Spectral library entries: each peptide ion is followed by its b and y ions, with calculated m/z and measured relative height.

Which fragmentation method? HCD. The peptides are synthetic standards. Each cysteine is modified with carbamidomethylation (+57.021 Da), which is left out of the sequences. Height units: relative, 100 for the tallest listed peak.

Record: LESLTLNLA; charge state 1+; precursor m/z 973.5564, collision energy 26
1. m/z=203.1390 height=12.00 annotation=y_2
2. m/z=243.1339 height=17.00 annotation=b_2
3. m/z=317.1819 height=14.00 annotation=y_3
4. m/z=330.1660 height=28.00 annotation=b_3
5. m/z=531.3137 height=29.00 annotation=y_5
6. m/z=544.2977 height=42.99 annotation=b_5
7. m/z=657.3818 height=54.98 annotation=b_6
8. m/z=771.4247 height=71.00 annotation=b_7
9. m/z=884.5088 height=100.00 annotation=b_8

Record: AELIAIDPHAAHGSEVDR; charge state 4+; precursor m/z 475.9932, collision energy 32
1. m/z=175.1190 height=13.00 annotation=y_1
2. m/z=201.0870 height=37.99 annotation=b_2
3. m/z=314.1711 height=11.00 annotation=b_3
4. m/z=360.1723 height=5.00 annotation=y_10³⁺
5. m/z=389.2143 height=4.00 annotation=y_3
6. m/z=392.5233 height=32.01 annotation=y_11³⁺
7. m/z=400.1883 height=4.00 annotation=y_7²⁺
8. m/z=430.8656 height=1.00 annotation=y_12³⁺
9. m/z=435.7068 height=1.00 annotation=y_8²⁺
10. m/z=468.5602 height=1.00 annotation=y_13³⁺
11. m/z=471.2254 height=9.00 annotation=y_9²⁺
12. m/z=492.2393 height=6.00 annotation=y_14³⁺
13. m/z=518.2569 height=4.00 annotation=y_4
14. m/z=539.7549 height=28.00 annotation=y_10²⁺
15. m/z=588.2812 height=100.00 annotation=y_11²⁺
16. m/z=605.2889 height=7.00 annotation=y_5
17. m/z=645.7947 height=17.00 annotation=y_12²⁺
18. m/z=662.3104 height=16.00 annotation=y_6
19. m/z=702.3367 height=13.00 annotation=y_13²⁺
20. m/z=737.8553 height=32.01 annotation=y_14²⁺
21. m/z=794.3973 height=3.00 annotation=y_15²⁺
22. m/z=799.3693 height=14.00 annotation=y_7
23. m/z=870.4064 height=15.00 annotation=y_8
24. m/z=941.4435 height=15.00 annotation=y_9
25. m/z=1078.5024 height=1.00 annotation=y_10
26. m/z=1175.5552 height=1.00 annotation=y_11

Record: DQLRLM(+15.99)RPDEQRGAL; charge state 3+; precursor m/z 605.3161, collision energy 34
1. m/z=132.1019 height=33.33 annotation=y_1
2. m/z=244.0928 height=66.67 annotation=b_2
3. m/z=443.2249 height=33.33 annotation=y_8²⁺
4. m/z=465.2529 height=33.33 annotation=b_7²⁺
5. m/z=513.2780 height=33.33 annotation=b_4
6. m/z=521.2755 height=16.67 annotation=y_9²⁺
7. m/z=544.3202 height=50.00 annotation=y_5
8. m/z=571.2928 height=66.67 annotation=b_9²⁺
9. m/z=673.3628 height=100.00 annotation=y_6
10. m/z=885.4424 height=83.37 annotation=y_8

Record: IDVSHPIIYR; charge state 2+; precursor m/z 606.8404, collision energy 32
1. m/z=175.1190 height=11.00 annotation=y_1
2. m/z=229.1183 height=14.00 annotation=b_2
3. m/z=328.1867 height=4.00 annotation=b_3
4. m/z=338.1823 height=4.00 annotation=y_2
5. m/z=399.7347 height=13.00 annotation=y_6²⁺
6. m/z=415.2187 height=2.00 annotation=b_4
7. m/z=443.2507 height=7.00 annotation=y_7²⁺
8. m/z=451.2664 height=3.00 annotation=y_3
9. m/z=492.7849 height=11.00 annotation=y_8²⁺
10. m/z=550.2984 height=14.00 annotation=y_9²⁺
11. m/z=552.2776 height=6.00 annotation=b_5
12. m/z=564.3504 height=4.00 annotation=y_4
13. m/z=661.4032 height=100.00 annotation=y_5
14. m/z=798.4621 height=16.00 annotation=y_6
15. m/z=885.4941 height=21.00 annotation=y_7
16. m/z=984.5625 height=5.00 annotation=y_8
17. m/z=1099.5895 height=8.00 annotation=y_9

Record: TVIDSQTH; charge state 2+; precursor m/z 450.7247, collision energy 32
1. m/z=156.0768 height=85.99 annotation=y_1
2. m/z=201.1234 height=81.01 annotation=b_2
3. m/z=257.1244 height=66.99 annotation=y_2
4. m/z=385.1830 height=7.00 annotation=y_3
5. m/z=472.2150 height=54.98 annotation=y_4
6. m/z=587.2420 height=71.00 annotation=y_5
7. m/z=700.3260 height=100.00 annotation=y_6

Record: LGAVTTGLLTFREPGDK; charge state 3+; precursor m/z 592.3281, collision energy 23
1. m/z=171.1128 height=16.00 annotation=b_2
2. m/z=242.1499 height=18.01 annotation=b_3
3. m/z=341.2183 height=11.00 annotation=b_4
4. m/z=416.2140 height=3.00 annotation=y_4
5. m/z=442.2660 height=2.00 annotation=b_5
6. m/z=531.7825 height=1.00 annotation=y_9²⁺
7. m/z=588.3246 height=2.00 annotation=y_10²⁺
8. m/z=616.8353 height=13.00 annotation=y_11²⁺
9. m/z=667.3591 height=22.00 annotation=y_12²⁺
10. m/z=717.8830 height=100.00 annotation=y_13²⁺
11. m/z=767.4172 height=32.01 annotation=y_14²⁺
12. m/z=802.9358 height=31.01 annotation=y_15²⁺
13. m/z=831.4465 height=56.98 annotation=y_16²⁺

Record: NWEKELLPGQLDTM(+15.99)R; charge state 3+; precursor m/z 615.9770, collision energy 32
1. m/z=175.1190 height=5.00 annotation=y_1
2. m/z=301.1295 height=17.00 annotation=b_2
3. m/z=322.1544 height=1.00 annotation=y_2
4. m/z=326.1602 height=2.00 annotation=y_5²⁺
5. m/z=390.1895 height=3.00 annotation=y_6²⁺
6. m/z=400.7005 height=2.00 annotation=b_6²⁺
7. m/z=423.2020 height=22.00 annotation=y_3
8. m/z=430.1721 height=14.00 annotation=b_3
9. m/z=467.2266 height=100.00 annotation=y_8²⁺
10. m/z=523.7686 height=3.00 annotation=y_9²⁺
11. m/z=538.2290 height=37.01 annotation=y_4
12. m/z=558.2671 height=3.00 annotation=b_4
13. m/z=651.3130 height=34.01 annotation=y_5
14. m/z=687.3097 height=18.01 annotation=b_5
15. m/z=773.4007 height=13.00 annotation=y_13²⁺
16. m/z=779.3716 height=15.00 annotation=y_6
17. m/z=800.3937 height=43.99 annotation=b_6
18. m/z=836.3931 height=36.01 annotation=y_7
19. m/z=913.4778 height=34.01 annotation=b_7
20. m/z=933.4459 height=50.98 annotation=y_8
21. m/z=1067.5520 height=2.00 annotation=b_9
22. m/z=1195.6106 height=2.00 annotation=b_10

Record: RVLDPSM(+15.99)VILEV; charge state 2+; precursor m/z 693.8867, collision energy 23
1. m/z=118.0863 height=3.00 annotation=y_1
2. m/z=247.1288 height=23.00 annotation=y_2
3. m/z=360.2129 height=26.00 annotation=y_3
4. m/z=369.2609 height=7.00 annotation=b_3
5. m/z=408.2076 height=7.00 annotation=b_7²⁺
6. m/z=457.7419 height=56.98 annotation=b_8²⁺
7. m/z=473.2970 height=4.00 annotation=y_4
8. m/z=484.2878 height=17.00 annotation=b_4
9. m/z=514.2839 height=99.02 annotation=b_9²⁺
10. m/z=570.8259 height=77.00 annotation=b_10²⁺
11. m/z=635.3472 height=66.02 annotation=b_11²⁺
12. m/z=668.3726 height=3.00 annotation=b_6
13. m/z=815.4080 height=18.01 annotation=b_7
14. m/z=903.4856 height=3.00 annotation=y_8
15. m/z=914.4764 height=54.98 annotation=b_8
16. m/z=1027.5604 height=100.00 annotation=b_9
17. m/z=1140.6445 height=73.00 annotation=b_10
18. m/z=1269.6871 height=9.00 annotation=b_11

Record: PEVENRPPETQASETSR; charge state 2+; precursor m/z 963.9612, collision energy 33
1. m/z=175.1190 height=22.00 annotation=y_1
2. m/z=227.1026 height=34.01 annotation=b_2
3. m/z=326.1711 height=13.00 annotation=b_3
4. m/z=363.1987 height=23.00 annotation=y_3
5. m/z=455.2137 height=7.00 annotation=b_4
6. m/z=492.2412 height=4.00 annotation=y_4
7. m/z=553.2596 height=4.00 annotation=y_10²⁺
8. m/z=601.7860 height=13.00 annotation=y_11²⁺
9. m/z=650.3104 height=6.00 annotation=y_6
10. m/z=725.3577 height=39.99 annotation=b_6
11. m/z=736.8580 height=60.01 annotation=y_13²⁺
12. m/z=778.3690 height=5.00 annotation=y_7
13. m/z=782.8655 height=5.00 annotation=b_14²⁺
14. m/z=833.3893 height=4.00 annotation=b_15²⁺
15. m/z=850.9136 height=58.98 annotation=y_15²⁺
16. m/z=879.4166 height=23.00 annotation=y_8
17. m/z=915.4348 height=5.00 annotation=y_16²⁺
18. m/z=1008.4592 height=6.00 annotation=y_9
19. m/z=1048.5059 height=18.99 annotation=b_9
20. m/z=1105.5120 height=11.00 annotation=y_10
21. m/z=1202.5648 height=100.00 annotation=y_11
22. m/z=1348.6492 height=7.00 annotation=b_12
23. m/z=1435.6812 height=5.00 annotation=b_13
24. m/z=1564.7238 height=11.00 annotation=b_14

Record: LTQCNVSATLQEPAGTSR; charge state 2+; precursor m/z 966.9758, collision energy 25
1. m/z=175.1190 height=3.00 annotation=y_1
2. m/z=262.1510 height=6.00 annotation=y_2
3. m/z=343.1976 height=2.00 annotation=b_3
4. m/z=363.1987 height=3.00 annotation=y_3
5. m/z=420.2201 height=8.00 annotation=y_4
6. m/z=491.2572 height=2.00 annotation=y_5
7. m/z=503.2282 height=6.00 annotation=b_4
8. m/z=588.3100 height=73.00 annotation=y_6
9. m/z=617.2712 height=6.00 annotation=b_5
10. m/z=716.3396 height=25.00 annotation=b_6
11. m/z=717.3526 height=34.01 annotation=y_7
12. m/z=795.8807 height=2.00 annotation=y_15²⁺
13. m/z=803.3716 height=7.00 annotation=b_7
14. m/z=845.4112 height=32.01 annotation=y_8
15. m/z=859.9100 height=14.00 annotation=y_16²⁺
16. m/z=874.4088 height=7.00 annotation=b_8
17. m/z=910.4338 height=1.00 annotation=y_17²⁺
18. m/z=958.4952 height=37.99 annotation=y_9
19. m/z=975.4564 height=7.00 annotation=b_9
20. m/z=1059.5430 height=37.99 annotation=y_10
21. m/z=1088.5405 height=4.00 annotation=b_10
22. m/z=1130.5801 height=30.00 annotation=y_11
23. m/z=1216.5990 height=8.00 annotation=b_11
24. m/z=1217.6121 height=100.00 annotation=y_12
25. m/z=1316.6804 height=16.00 annotation=y_13
26. m/z=1345.6416 height=11.00 annotation=b_12
27. m/z=1430.7234 height=15.00 annotation=y_14
28. m/z=1590.7540 height=13.00 annotation=y_15

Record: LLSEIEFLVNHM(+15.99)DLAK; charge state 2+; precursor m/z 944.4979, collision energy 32
1. m/z=147.1128 height=28.00 annotation=y_1
2. m/z=218.1499 height=37.01 annotation=y_2
3. m/z=227.1754 height=98.00 annotation=b_2
4. m/z=314.2074 height=43.99 annotation=b_3
5. m/z=331.2340 height=25.00 annotation=y_3
6. m/z=443.2500 height=100.00 annotation=b_4
7. m/z=446.2609 height=17.00 annotation=y_4
8. m/z=528.7789 height=4.00 annotation=y_9²⁺
9. m/z=556.3341 height=18.01 annotation=b_5
10. m/z=593.2963 height=31.01 annotation=y_5
11. m/z=602.3132 height=12.00 annotation=y_10²⁺
12. m/z=648.3533 height=3.00 annotation=b_11²⁺
13. m/z=666.8345 height=12.00 annotation=y_11²⁺
14. m/z=685.3767 height=21.00 annotation=b_6
15. m/z=723.3765 height=18.01 annotation=y_12²⁺
16. m/z=730.3552 height=38.99 annotation=y_6
17. m/z=779.3845 height=7.00 annotation=b_13²⁺
18. m/z=787.8978 height=7.00 annotation=y_13²⁺
19. m/z=831.4138 height=43.99 annotation=y_14²⁺
20. m/z=832.4451 height=25.00 annotation=b_7
21. m/z=844.3982 height=85.01 annotation=y_7
22. m/z=887.9558 height=11.00 annotation=y_15²⁺
23. m/z=943.4666 height=79.00 annotation=y_8
24. m/z=945.5292 height=9.00 annotation=b_8
25. m/z=1044.5975 height=2.00 annotation=b_9
26. m/z=1056.5507 height=64.99 annotation=y_9
27. m/z=1203.6190 height=62.99 annotation=y_10
28. m/z=1295.6995 height=3.00 annotation=b_11
29. m/z=1332.6616 height=75.00 annotation=y_11
30. m/z=1445.7457 height=24.00 annotation=y_12
31. m/z=1557.7617 height=7.00 annotation=b_13
32. m/z=1574.7883 height=7.00 annotation=y_13
33. m/z=1661.8203 height=17.00 annotation=y_14
34. m/z=1741.8829 height=2.00 annotation=b_15